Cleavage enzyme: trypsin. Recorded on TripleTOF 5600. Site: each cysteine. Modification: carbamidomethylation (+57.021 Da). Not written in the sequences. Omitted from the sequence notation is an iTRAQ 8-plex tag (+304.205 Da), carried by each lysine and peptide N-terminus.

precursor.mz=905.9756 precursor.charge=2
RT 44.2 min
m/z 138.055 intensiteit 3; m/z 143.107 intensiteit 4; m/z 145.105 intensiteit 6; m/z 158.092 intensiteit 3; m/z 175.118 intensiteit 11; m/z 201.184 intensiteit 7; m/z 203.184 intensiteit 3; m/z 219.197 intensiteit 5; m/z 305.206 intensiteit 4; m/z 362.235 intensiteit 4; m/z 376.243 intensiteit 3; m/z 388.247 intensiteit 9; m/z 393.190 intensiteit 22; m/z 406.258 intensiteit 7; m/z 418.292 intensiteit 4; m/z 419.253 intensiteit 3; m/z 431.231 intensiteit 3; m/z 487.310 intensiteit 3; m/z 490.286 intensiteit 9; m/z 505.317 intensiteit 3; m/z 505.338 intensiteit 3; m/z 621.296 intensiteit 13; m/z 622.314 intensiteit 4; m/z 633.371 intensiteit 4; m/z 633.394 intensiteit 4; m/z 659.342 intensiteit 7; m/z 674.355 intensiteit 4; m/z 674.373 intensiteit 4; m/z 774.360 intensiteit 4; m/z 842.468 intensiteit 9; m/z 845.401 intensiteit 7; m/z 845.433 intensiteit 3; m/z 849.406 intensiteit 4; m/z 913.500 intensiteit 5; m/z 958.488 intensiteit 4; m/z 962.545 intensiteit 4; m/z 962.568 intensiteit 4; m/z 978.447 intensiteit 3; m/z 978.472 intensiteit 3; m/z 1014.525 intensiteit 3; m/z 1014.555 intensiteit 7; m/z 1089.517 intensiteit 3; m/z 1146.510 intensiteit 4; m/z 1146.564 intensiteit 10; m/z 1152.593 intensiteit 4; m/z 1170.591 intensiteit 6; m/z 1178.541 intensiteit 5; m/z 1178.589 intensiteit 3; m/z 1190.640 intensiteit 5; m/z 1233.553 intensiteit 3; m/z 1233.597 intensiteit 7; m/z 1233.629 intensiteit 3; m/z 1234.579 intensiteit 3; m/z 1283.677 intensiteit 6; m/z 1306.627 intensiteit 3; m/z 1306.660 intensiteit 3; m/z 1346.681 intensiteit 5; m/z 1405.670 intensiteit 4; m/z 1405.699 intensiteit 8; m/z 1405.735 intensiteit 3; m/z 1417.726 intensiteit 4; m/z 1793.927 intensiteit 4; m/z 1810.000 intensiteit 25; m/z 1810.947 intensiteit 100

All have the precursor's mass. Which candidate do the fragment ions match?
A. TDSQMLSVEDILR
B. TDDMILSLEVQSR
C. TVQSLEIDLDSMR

Which one? C, TVQSLEIDLDSMR. Ion matches (b and y): 3 for A, 3 for B and 13 for C.

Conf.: very strong
Fragment ions: 158.092 is y1-17, 175.118 is y1, 393.190 is y3, 406.258 is b1, 487.310 is b2-18, 505.338 is b2, 621.296 is y5, 633.394 is b3, 849.406 is y7, 962.545 is b6, 978.447 is y8, 1178.589 is y10, 1190.640 is b8, 1306.627 is y11, 1405.699 is y12, 1810.947 is prec